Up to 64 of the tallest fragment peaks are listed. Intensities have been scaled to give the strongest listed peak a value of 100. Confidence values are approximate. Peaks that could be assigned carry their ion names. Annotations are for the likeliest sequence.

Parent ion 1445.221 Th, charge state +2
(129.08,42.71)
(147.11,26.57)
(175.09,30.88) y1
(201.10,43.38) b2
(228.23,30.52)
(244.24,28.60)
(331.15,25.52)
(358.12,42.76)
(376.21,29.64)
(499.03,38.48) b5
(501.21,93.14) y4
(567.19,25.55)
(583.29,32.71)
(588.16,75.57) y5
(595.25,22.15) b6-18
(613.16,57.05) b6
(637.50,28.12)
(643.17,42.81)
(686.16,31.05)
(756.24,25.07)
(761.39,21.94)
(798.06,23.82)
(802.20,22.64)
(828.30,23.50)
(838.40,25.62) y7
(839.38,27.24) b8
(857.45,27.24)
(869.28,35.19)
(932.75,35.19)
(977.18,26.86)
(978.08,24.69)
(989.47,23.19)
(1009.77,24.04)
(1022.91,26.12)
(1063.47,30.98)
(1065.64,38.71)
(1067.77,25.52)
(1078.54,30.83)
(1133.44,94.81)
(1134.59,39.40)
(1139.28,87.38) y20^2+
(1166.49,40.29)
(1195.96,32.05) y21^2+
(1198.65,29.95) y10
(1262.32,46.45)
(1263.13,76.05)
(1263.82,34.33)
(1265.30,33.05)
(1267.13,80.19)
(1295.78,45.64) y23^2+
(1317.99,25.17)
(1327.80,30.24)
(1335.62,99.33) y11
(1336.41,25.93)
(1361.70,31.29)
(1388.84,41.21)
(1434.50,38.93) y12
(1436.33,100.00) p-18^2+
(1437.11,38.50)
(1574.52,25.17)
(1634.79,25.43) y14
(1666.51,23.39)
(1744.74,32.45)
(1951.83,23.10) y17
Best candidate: SLVQANPEVAMDSIVHMTQHISPTQR [99%]
Modifications: none; Calculated monoisotopic mass: 2888.4273 Da; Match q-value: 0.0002; Protein match: Acetyl-CoA carboxylase 1 (Acaca, Q5SWU9); Location: 2305-2330; Organism: Mus musculus; Neutral mass: 2888.427 Da; Order not fixed by the main ion series: S1-L2, Q4-A5, P7-E8, A10-D12, S13-I14, M17-Q19, H20-I21, P23-Q25

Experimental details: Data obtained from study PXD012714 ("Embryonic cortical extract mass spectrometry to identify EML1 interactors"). The sample was prepared from Mus musculus. The sample: strain: Swiss; material: embryonic cerebral cortex lysate; time: embryonic day 13.5; extract: Strep-Tactin pull-down, on-bead tryptic digest. Digestion enzyme: trypsin. Mass spectrometer Orbitrap Fusion, fragmentation HCD. Fragment masses are of low resolution, good to about 0.5 m/z.